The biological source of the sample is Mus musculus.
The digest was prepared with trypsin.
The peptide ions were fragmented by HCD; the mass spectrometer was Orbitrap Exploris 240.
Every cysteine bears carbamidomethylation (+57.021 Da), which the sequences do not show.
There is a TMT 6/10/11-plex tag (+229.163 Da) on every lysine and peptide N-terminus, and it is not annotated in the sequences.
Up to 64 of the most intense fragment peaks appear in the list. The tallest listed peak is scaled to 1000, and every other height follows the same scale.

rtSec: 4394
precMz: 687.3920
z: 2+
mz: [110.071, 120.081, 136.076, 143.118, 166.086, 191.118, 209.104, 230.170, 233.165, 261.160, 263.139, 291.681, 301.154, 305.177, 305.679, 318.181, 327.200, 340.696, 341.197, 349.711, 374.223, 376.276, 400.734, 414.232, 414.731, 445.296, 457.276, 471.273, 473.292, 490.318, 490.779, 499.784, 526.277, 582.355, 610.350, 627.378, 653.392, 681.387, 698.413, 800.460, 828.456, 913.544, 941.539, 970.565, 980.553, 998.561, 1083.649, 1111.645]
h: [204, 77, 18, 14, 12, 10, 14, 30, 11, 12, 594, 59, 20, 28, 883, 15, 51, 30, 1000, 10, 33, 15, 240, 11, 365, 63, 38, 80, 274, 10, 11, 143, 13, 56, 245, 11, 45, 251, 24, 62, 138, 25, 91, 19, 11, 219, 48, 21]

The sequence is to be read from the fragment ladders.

Precursor m/z 687.3920, charge 2+, neutral mass 1372.769 Da.

b ladder as read from the N-terminus, with a proton (1.007) as the base:
b2 374.223: +373.216 = a gap (could be G + S, after taking off the terminal +229.16, in either order)
b3 473.292: +99.069 = V
b4 610.350: +137.058 = H
b5 681.387: +71.037 = A
b6 828.456: +147.069 = F
b7 941.539: +113.083 = L/I
b8 998.561: +57.022 = G
b9 1111.645: +113.084 = L/I
Remaining mass between the last b ion and MH+ - H2O: 244.12 = a gap (could be F + P, or L/I + M, in either order)

Together the steps give (373.216 Da)VHAFLGL(244.12 Da), with each open stretch written as its mass. L stands for leucine or isoleucine, which have the same mass.

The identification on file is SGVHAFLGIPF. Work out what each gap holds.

[TMT6plex]-SG accounts for the 373.216 gap (calc. 373.216).
PF accounts for the 244.12 gap (calc. 244.121).
Its calculated mass is 1372.771 Da, and the precursor gives 1372.769.

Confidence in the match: 99%
Identified fragments: 166.09 [y1]; 263.14 [y2]; 374.22 [b2]; 473.29 [b3]; 610.35 [b4]; 681.39 [b5]; 341.20 [b5^2]; 828.46 [b6]; 414.73 [b6^2]; 941.54 [b7]; 471.27 [b7^2]; 998.56 [b8]; 499.78 [b8^2]; 1111.65 [b9]; 980.55 [b8-H2O]; 490.78 [b8-H2O^2]; 445.30 [a3]; 582.36 [a4]; 653.39 [a5]; 800.46 [a6]; 913.54 [a7]; 970.57 [a8]; 1083.65 [a9]; 209.10 [internal HA]; 233.17 [internal FL-CO]; 261.16 [internal FL]; 318.18 [internal FLG]; 110.07 [imm H]; 120.08 [imm F]; 230.17 [intact tag]